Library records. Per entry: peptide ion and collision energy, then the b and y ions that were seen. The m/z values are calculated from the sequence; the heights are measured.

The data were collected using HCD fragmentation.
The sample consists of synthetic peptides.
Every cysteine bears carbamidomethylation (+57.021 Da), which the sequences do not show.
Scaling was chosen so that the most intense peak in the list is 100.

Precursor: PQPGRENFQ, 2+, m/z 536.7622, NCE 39
```text
147.0764|37 "y1"
226.1186|43 "b2"
390.1934|2 "b7 2+"
424.2065|2 "y7 2+"
537.2303|6 "y4"
693.3315|2 "y5"
750.3529|5 "y6"
779.3795|2 "b7"
847.4057|100 "y7"
926.4479|1 "b8"
975.4643|4 "y8"
```

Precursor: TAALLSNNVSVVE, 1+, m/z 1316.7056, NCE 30
```text
173.0921|11 "b2"
244.1292|76 "b3"
247.1288|10 "y2"
357.2133|100 "b4"
470.2973|58 "b5"
557.3293|16 "b6"
671.3723|11 "b7"
785.4152|55 "b8"
884.4836|88 "b9"
971.5156|10 "b10"
```

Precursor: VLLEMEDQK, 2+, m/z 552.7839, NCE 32
```text
147.1128|6 "y1"
213.1598|69 "b2"
275.1714|20 "y2"
326.2438|6 "b3"
390.1983|16 "y3"
446.7077|3 "y7 2+"
455.2864|2 "b4"
519.2409|12 "y4"
650.2814|43 "y5"
779.3240|48 "y6"
892.4081|100 "y7"
1005.4921|17 "y8"
```

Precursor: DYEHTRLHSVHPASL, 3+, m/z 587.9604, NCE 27
```text
110.0706|16 "immonium H"
132.1019|15 "y1"
219.1339|26 "y2"
279.0975|7 "b2"
290.1711|3 "y3"
387.2238|36 "y4"
401.6776|3 "b6 2+"
408.1401|1 "b3"
526.7490|8 "b8 2+"
545.1990|3 "b4"
558.8173|1 "y10 2+"
570.2651|9 "b9 2+"
609.3411|11 "y11 2+"
619.7993|9 "b10 2+"
677.8705|16 "y12 2+"
688.3287|100 "b11 2+"
710.3832|5 "y7"
736.8551|3 "b12 2+"
742.3918|18 "y13 2+"
772.3737|19 "b13 2+"
815.8896|7 "b14 2+"
1238.5913|5 "b10"
```

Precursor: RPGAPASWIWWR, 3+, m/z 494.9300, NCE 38
```text
175.1190|35 "y1"
240.1399|5 "b5 2+"
311.1826|3 "b3"
319.1745|2 "b7 2+"
361.1983|26 "y2"
382.2197|39 "b4"
423.7241|20 "y5 2+"
479.2725|1 "b5"
547.2776|100 "y3"
550.3096|26 "b6"
637.3416|46 "b7"
660.3616|52 "y4"
823.4210|25 "b8"
846.4410|11 "y5"
933.4730|8 "y6"
936.5050|2 "b9"
1004.5101|2 "y7"
```

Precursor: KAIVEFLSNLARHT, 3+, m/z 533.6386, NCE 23
```text
120.0655|13 "y1"
200.1394|13 "b2"
356.1985|7 "y6 2+"
399.7145|20 "y7 2+"
484.2627|40 "y4"
529.7907|7 "y9 2+"
594.3120|13 "y10 2+"
597.3467|13 "y5"
643.8462|27 "y11 2+"
671.8957|13 "b12 2+"
688.4028|20 "b6"
700.3882|47 "y12 2+"
711.3896|7 "y6"
735.9068|100 "y13 2+"
740.4252|13 "b13 2+"
798.4217|13 "y7"
801.4869|7 "b7"
1002.5618|7 "b9"
```

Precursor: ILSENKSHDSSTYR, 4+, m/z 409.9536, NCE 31
```text
175.1190|20 "y1"
220.1186|1 "y3 2+"
227.1754|10 "b2"
338.1823|17 "y2"
398.8548|5 "y10 3+"
433.1936|18 "y7 2+"
439.2299|27 "y3"
441.8690|2 "y11 3+"
470.8797|37 "y12 3+"
476.7096|19 "y8 2+"
508.5743|11 "y13 3+"
526.2620|36 "y4"
540.7571|24 "y9 2+"
597.7785|47 "y10 2+"
613.2940|71 "y5"
662.2998|25 "y11 2+"
705.8159|100 "y12 2+"
728.3210|54 "y6"
865.3799|35 "y7"
952.4119|45 "y8"
1080.5068|4 "y9"
1194.5498|2 "y10"
```

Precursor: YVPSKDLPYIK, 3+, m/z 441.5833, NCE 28
```text
147.1128|10 "y1"
260.1969|4 "y2"
260.6601|2 "y4 2+"
263.1390|14 "b2"
423.2602|2 "y3"
438.7631|5 "y7 2+"
482.2791|9 "y8 2+"
520.3130|12 "y4"
530.8055|100 "y9 2+"
580.3397|2 "y10 2+"
633.3970|5 "y5"
748.4240|8 "y6"
876.5189|6 "y7"
963.5510|9 "y8"
```

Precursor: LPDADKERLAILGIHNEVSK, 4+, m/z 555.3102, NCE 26
```text
357.1825|1 "y6 2+"
555.3193|100 "y10 2+"
569.6686|2 "y15 3+"
631.6899|1 "y17 3+"
670.0322|8 "y18 3+"
696.8959|1 "b13 2+"
702.3832|15 "y19 3+"
```

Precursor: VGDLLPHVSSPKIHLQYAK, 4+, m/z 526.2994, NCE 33
```text
147.1128|11 "y1"
157.0972|15 "b2"
218.1499|5 "y2"
272.1241|8 "b3"
380.2110|11 "y6 2+"
381.2133|9 "y3"
385.2082|2 "b4"
436.7531|5 "y7 2+"
503.2842|20 "y13 3+"
509.2718|7 "y4"
535.6351|49 "y14 3+"
549.3269|9 "y9 2+"
573.3298|5 "y15 3+"
592.8430|4 "y10 2+"
611.0245|2 "y16 3+"
622.3559|13 "y5"
636.3589|13 "y11 2+"
649.3668|4 "y17 3+"
668.3740|16 "y18 3+"
685.8932|22 "y12 2+"
732.4039|4 "b7"
754.4226|21 "y13 2+"
759.4148|19 "y6"
802.9490|100 "y14 2+"
859.4910|7 "y15 2+"
872.4988|8 "y7"
1097.6466|9 "y9"
1184.6786|3 "y10"
1271.7107|10 "y11"
1370.7791|7 "y12"
```